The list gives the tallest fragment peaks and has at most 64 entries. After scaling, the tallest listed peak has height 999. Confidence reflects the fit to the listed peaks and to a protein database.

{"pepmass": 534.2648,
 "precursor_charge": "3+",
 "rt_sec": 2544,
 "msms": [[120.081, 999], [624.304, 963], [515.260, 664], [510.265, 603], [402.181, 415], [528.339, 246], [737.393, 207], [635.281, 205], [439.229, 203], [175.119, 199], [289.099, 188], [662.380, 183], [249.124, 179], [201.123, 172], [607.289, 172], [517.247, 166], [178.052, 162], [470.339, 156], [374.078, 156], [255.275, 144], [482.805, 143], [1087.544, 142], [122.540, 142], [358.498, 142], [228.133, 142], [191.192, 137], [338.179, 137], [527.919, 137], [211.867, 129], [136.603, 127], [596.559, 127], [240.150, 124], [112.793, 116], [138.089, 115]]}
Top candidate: LC(cam)QIFSDLNATYR (0.99)
Elemental formula: C70H109N19O22S
Mass error: +0.7 ppm
Matched intensity: 57%
Cleavages seen: 8 of 12
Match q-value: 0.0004
Precursor neutral mass: 1599.773 Da
Residues whose order the peaks leave open: L1-Q3, F5-D7
Peak assignments: 120.081 = imm(F), 175.119 = y1, 228.133 = LN internal, 338.179 = y2, 402.181 = b3, 439.229 = y3, 510.265 = y4, 515.260 = b4, 607.289 = y5-17, 624.304 = y5, 737.393 = y6

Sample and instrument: The digesting enzyme was trypsin. MS/MS acquired on Q Exactive Plus.